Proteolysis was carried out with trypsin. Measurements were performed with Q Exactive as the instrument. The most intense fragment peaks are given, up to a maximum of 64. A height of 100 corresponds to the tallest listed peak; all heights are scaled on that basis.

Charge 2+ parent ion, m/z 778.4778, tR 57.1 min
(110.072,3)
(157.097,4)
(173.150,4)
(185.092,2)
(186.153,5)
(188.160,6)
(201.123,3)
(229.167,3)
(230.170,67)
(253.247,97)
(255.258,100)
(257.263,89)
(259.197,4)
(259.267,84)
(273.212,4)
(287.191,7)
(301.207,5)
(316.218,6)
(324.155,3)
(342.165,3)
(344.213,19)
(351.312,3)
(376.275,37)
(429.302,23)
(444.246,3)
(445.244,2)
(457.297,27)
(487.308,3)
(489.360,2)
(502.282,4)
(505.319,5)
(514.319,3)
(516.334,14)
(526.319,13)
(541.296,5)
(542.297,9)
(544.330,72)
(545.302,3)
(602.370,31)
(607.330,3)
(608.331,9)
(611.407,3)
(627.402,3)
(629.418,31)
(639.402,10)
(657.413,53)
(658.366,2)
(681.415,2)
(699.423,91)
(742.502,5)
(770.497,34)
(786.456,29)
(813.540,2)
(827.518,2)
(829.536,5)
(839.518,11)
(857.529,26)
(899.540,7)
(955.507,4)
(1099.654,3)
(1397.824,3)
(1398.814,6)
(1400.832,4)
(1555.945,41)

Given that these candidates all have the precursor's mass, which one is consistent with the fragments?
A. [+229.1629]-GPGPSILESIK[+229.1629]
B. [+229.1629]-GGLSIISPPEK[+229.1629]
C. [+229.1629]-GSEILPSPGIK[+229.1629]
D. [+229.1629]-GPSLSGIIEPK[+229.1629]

Candidate B: [+229.1629]-GGLSIISPPEK[+229.1629]. Per candidate, the matched b and y ions number 3 for A, 14 for B, 4 for C and 3 for D.

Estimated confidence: 99%
Annotation:
157.097	int SP-CO
185.092	int SP
201.123	int LS
230.170	intact tag
259.197	a1+
287.191	b1+
316.218	a2+
324.155	int PPE
344.213	b2+
376.275	y1+
429.302	a3+
457.297	b3+
487.308	y2-H2O+
505.319	y2+
516.334	a4+
526.319	b4-H2O+
544.330	b4+
602.370	y3+
629.418	a5+
639.402	b5-H2O+
657.413	b5+
681.415	y4-H2O+
699.423	y4+
742.502	a6+
770.497	b6+
786.456	y5+
829.536	a7+
839.518	b7-H2O+
857.529	b7+
899.540	y6+
1099.654	y8+
1555.945	parent+